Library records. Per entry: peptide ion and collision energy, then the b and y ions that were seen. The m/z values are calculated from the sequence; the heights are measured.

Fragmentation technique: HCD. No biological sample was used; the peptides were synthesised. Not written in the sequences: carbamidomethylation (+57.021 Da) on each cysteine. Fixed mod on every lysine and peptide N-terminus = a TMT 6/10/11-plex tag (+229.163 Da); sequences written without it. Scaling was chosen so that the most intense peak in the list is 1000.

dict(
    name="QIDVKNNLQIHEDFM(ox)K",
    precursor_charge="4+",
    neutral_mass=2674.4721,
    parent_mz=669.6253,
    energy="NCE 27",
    moz=[376.276, 521.837, 523.311, 526.258, 578.858, 582.800, 586.340, 588.017, 631.032, 635.880, 669.374, 670.380, 692.422, 697.387, 718.397, 756.451, 767.409, 785.406, 812.993, 914.449],
    intensity=[40, 20, 30, 70, 10, 20, 50, 120, 140, 40, 600, 1000, 30, 60, 30, 80, 10, 30, 60, 30],
    ion=["y(1)", "b(5)²⁺", "y(2)", "y(6)²⁺", "b(6)²⁺", "y(7)²⁺", "b(3)", "b(11)³⁺", "b(12)³⁺", "b(7)²⁺", "b(13)³⁺", "y(3)", "b(8)²⁺", "y(13)³⁺", "b(14)³⁺", "b(9)²⁺", "b(15)³⁺", "y(4)", "b(10)²⁺", "y(5)"]
)

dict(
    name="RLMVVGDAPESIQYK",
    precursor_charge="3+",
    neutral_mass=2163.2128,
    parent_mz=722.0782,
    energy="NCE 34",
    moz=[334.202, 365.236, 376.276, 386.271, 414.770, 443.281, 500.794, 536.313, 539.339, 547.308, 582.827, 584.839, 649.360, 667.398, 692.876, 729.464, 749.418, 780.482, 813.448, 828.533, 867.514, 885.554, 996.556, 1000.581, 1071.618, 1093.609, 1164.646, 1297.714, 1384.746],
    intensity=[20, 30, 350, 20, 40, 10, 1000, 220, 430, 130, 20, 70, 270, 430, 300, 30, 60, 100, 100, 20, 150, 10, 70, 200, 110, 60, 50, 10, 20],
    ion=["y(3)²⁺", "b(4)²⁺", "y(1)", "b(1)", "b(5)²⁺", "b(6)²⁺", "b(7)²⁺", "b(8)²⁺", "y(2)", "y(7)²⁺", "y(8)²⁺", "b(9)²⁺", "b(10)²⁺", "y(3)", "b(11)²⁺", "b(4)", "b(12)²⁺", "y(4)", "b(13)²⁺", "b(5)", "y(5)", "b(6)", "y(6)", "b(7)", "b(8)", "y(7)", "y(8)", "b(10)", "b(11)"]
)

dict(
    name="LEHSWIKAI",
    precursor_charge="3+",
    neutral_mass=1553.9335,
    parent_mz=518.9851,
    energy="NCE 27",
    moz=[132.102, 203.139, 305.182, 348.698, 430.284, 441.737, 472.297, 473.800, 498.279, 560.397, 609.356, 673.481, 676.908, 696.388, 712.427, 859.560, 882.467, 946.592],
    intensity=[14, 43, 357, 571, 71, 600, 157, 43, 271, 1000, 357, 529, 57, 271, 29, 186, 43, 57],
    ion=["y(1)", "y(2)", "b(3)²⁺", "b(4)²⁺", "y(5)²⁺", "b(5)²⁺", "b(2)", "y(6)²⁺", "b(6)²⁺", "y(3)", "b(3)", "y(4)", "b(7)²⁺", "b(4)", "b(8)²⁺", "y(5)", "b(5)", "y(6)"]
)

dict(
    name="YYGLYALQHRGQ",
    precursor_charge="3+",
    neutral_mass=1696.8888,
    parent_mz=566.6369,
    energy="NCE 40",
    moz=[147.076, 249.133, 360.199, 393.234, 497.258, 556.297, 613.318, 625.316, 726.402, 738.401, 809.438, 889.466, 960.503, 972.501],
    intensity=[130, 50, 120, 220, 470, 210, 1000, 430, 960, 330, 270, 330, 150, 80],
    ion=["y(1)", "y(4)²⁺", "y(3)", "b(1)", "y(4)", "b(2)", "b(3)", "y(5)", "b(4)", "y(6)", "y(7)", "b(5)", "b(6)", "y(8)"]
)